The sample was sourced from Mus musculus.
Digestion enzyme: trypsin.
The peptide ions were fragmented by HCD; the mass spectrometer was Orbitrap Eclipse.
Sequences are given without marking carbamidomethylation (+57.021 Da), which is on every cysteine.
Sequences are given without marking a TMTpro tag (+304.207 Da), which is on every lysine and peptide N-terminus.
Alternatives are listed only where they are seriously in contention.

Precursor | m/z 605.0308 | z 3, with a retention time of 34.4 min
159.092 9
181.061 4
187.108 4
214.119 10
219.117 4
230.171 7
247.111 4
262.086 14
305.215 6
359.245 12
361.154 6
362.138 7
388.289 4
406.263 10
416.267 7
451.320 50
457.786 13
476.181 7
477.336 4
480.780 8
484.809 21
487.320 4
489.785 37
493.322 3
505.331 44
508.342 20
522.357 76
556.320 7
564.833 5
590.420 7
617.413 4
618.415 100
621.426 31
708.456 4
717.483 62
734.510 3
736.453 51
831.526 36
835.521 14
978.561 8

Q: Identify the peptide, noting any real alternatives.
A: TVIVNM(+15.99)VDVAK [0.99]

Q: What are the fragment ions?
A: b3 (618.415), y2 (522.357), b4 (717.483), y4 (736.453), y1 (451.320), b2 (505.331), b5 (831.526), y3 (621.426), int(NM(+15.99)) (262.086), y5 (835.521), int(VN) (214.119), b1 (406.263), b6 (978.561), int(NM(+15.99)VD) (476.181), a3 (590.420), int(M(+15.99)VD) (362.138), int(VNM(+15.99)) (361.154), intact tag (305.215), a2 (477.336), b2-H2O (487.320), int(M(+15.99)V) (247.111), int(M(+15.99)V-CO) (219.117)